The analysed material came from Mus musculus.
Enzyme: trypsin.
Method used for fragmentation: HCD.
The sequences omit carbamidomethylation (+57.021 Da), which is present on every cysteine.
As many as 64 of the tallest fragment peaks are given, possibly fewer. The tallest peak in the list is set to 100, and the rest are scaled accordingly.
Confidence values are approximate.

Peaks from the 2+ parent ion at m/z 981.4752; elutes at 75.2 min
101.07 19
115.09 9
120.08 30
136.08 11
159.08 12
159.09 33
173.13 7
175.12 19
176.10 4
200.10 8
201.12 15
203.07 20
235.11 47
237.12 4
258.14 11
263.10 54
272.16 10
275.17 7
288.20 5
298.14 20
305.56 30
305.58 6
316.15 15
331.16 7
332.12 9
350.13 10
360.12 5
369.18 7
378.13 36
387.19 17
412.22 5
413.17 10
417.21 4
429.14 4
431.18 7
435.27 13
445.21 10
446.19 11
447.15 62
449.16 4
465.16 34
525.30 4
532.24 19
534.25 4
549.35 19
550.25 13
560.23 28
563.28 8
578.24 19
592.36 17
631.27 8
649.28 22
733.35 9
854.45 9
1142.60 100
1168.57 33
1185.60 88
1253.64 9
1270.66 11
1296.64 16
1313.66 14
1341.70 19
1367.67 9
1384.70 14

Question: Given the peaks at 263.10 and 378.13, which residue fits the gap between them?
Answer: The distance between the peaks is 115.03, which fits the residue mass of aspartate (D), 115.03.

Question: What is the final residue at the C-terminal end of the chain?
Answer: That is arginine (R).

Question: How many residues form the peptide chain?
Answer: A total of 16 residues.

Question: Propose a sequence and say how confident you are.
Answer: DFDSLAQPSFFDR[+0.9840]FIR (90%)

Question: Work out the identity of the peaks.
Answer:
imm Q: 101.07
imm F: 120.08
internal SL-CO: 173.13
y1: 175.12
internal AQ: 200.10
internal SL: 201.12
internal DS: 203.07
a2: 235.11
b2: 263.10
internal SLA: 272.16
y2: 288.20
internal DSL-H2O: 298.14
internal DSL: 316.15
a3: 350.13
b3-H2O: 360.12
b3: 378.13
internal DSLA: 387.19
y3: 435.27
b4-H2O: 447.15
b4: 465.16
a5: 550.25
b5-H2O: 560.23
b5: 578.24
y4: 592.36
b6-H2O: 631.27
b6: 649.28
y6: 854.45
y9-NH3: 1168.57
y9: 1185.60
y10-NH3: 1296.64
y10: 1313.66
y11-NH3: 1367.67
y11: 1384.70

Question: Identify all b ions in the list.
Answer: b2, b3, b4, b5 and b6.

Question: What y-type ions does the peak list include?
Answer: y1, y2, y3, y4, y6, y9, y10 and y11.